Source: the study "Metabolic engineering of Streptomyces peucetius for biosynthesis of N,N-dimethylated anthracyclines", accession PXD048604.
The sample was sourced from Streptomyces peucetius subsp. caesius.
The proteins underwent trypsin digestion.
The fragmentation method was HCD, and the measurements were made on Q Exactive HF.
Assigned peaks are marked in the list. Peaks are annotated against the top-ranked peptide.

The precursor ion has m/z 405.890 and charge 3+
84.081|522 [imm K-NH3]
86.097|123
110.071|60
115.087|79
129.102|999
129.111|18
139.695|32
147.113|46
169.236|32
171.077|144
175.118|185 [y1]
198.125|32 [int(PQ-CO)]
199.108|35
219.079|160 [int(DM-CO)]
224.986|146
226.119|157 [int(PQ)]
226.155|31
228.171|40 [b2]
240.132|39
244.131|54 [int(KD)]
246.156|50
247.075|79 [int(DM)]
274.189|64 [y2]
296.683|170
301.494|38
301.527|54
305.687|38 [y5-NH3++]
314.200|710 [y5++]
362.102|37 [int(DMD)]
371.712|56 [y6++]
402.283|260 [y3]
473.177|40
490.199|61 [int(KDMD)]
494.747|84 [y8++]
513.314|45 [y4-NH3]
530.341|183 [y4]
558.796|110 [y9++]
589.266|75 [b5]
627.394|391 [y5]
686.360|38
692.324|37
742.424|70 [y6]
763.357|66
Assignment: VKDMDPQKVR
Chance of being right: 0.99
Could also be: none in contention
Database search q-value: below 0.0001 | Observed mass: 1214.648 Da | Order not fixed by the main ion series: D3-M4